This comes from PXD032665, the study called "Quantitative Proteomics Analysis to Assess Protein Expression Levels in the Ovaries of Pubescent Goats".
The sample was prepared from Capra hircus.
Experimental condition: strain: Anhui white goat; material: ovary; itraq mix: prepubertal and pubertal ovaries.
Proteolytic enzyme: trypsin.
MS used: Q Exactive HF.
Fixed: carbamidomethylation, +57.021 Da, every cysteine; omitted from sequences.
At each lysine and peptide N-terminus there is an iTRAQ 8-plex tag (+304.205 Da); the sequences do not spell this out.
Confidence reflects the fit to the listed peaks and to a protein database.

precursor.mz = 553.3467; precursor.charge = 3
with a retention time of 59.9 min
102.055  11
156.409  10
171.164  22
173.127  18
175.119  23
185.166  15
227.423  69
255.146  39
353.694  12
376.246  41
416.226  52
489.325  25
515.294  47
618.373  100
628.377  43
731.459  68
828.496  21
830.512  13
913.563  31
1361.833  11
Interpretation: ALELVTVLVGSPR (prob. 90%)
Mods: only the fixed ones; Chemical formula: C68[13C]7H132N19[15N]O21; Bond coverage: 9 of 12; Taxon: Capra hircus; Measured neutral mass: 1657.018 Da; Cleavage: one end was not made by the enzyme
Annotation: {"immonium E": 102.055, "y1": 175.119, "y2-NH3": 255.146, "b1": 376.246, "y4": 416.226, "b2": 489.325, "y5": 515.294, "b3": 618.373, "y6": 628.377, "b4": 731.459, "y8": 828.496, "b5": 830.512, "b6-H2O": 913.563}